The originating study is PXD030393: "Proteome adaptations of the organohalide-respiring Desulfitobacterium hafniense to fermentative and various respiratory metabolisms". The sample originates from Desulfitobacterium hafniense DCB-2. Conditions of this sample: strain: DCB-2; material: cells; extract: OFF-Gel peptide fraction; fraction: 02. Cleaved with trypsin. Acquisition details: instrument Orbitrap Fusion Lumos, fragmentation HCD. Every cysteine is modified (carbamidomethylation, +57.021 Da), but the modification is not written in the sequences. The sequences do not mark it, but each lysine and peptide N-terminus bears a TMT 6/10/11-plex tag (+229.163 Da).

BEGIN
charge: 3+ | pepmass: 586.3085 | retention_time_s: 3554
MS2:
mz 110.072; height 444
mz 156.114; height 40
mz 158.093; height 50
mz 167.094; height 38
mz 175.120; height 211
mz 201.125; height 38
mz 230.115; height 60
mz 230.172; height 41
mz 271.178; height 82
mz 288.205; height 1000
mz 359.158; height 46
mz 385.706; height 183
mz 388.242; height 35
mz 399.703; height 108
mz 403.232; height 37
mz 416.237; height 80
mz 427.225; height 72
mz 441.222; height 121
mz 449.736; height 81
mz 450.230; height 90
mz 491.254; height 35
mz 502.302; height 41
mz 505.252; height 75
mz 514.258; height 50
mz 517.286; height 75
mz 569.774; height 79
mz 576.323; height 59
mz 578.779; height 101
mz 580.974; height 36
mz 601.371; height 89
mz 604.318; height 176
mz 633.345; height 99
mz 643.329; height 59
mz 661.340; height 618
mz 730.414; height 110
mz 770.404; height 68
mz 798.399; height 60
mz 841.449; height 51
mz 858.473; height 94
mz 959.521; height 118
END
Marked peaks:
175.120  y1 +R
288.205  y2 +L
403.232  y3 +D
502.302  y4 +V
601.371  y5 +V
730.414  y6 +E
858.473  y7 +Q
959.521  y8 +T
416.237  b2 +GE
517.286  b3 +T
604.318  b4 +S
661.340  b5 +G
798.399  b6 +H
399.703  b6 2+
450.230  b7 2+ +T
514.258  b8 2+ +Q
578.779  b9 2+ +E
158.093  y1-NH3
271.178  y2-NH3
841.449  y7-NH3
643.329  b5-H2O
441.222  b7-H2O 2+
505.252  b8-H2O 2+
569.774  b9-H2O 2+
388.242  a2
576.323  a4
633.345  a5
770.404  a6
230.115  TQ internal
359.158  TQE internal
110.072  imm. H
230.172  whole tag
Potential peptides:
* GETSGHTQEVVDLR, 0.99
Modified residues: only the fixed ones
Formula: C70[13C]4H122N21[15N]O27
Calculated monoisotopic mass: 1755.8954 Da
Precursor mass error: +4.7 ppm
Matched intensity: 89%
Bond coverage: 12 of 13
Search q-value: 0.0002
Source protein: Histidine biosynthesis bifunctional protein HisIE (hisI, B8FP25)
Organism: Desulfitobacterium hafniense
Observed mass: 1755.904 Da